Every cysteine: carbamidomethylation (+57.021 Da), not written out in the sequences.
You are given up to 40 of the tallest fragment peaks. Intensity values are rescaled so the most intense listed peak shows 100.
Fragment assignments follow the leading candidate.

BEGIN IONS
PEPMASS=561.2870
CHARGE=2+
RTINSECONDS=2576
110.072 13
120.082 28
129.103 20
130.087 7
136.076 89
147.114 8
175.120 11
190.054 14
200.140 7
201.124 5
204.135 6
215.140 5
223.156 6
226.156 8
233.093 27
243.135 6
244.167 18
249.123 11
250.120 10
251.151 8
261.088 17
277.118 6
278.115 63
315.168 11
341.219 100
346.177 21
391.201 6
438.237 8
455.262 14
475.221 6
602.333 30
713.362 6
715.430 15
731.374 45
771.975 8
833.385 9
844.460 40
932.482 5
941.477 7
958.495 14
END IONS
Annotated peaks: 120.082 [imm. F], 129.103 [y1-H2O], 130.087 [y1-NH3], 136.076 [imm. Y], 147.114 [y1], 215.140 [IE-CO internal], 226.156 [y2-H2O], 243.135 [IE internal], 244.167 [y2], 249.123 [EF-CO internal], 250.120 [a2], 261.088 [b2-NH3], 277.118 [EF internal], 278.115 [b2], 341.219 [y3], 391.201 [b3], 438.237 [y4-NH3], 455.262 [y4], 602.333 [y5], 713.362 [y6-H2O], 731.374 [y6], 844.460 [y7], 941.477 [y8-NH3], 958.495 [y8]
Best match: YNIEFNPPK, probability 99%
Mods: none; Molecular formula: C53H76N12O15; Calculated mass: 1120.5553 Da; Matched intensity: 77%; Cleavages seen: 8 of 8; Protein: GTP:AMP phosphotransferase AK3, mitochondrial (AK3, Q9UIJ7); Residues: 138-146; Protein's organism: Homo sapiens; Precursor neutral mass: 1120.559 Da; Residues the ladder does not order: none

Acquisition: The specimen is from Homo sapiens. The fragmentation method was HCD.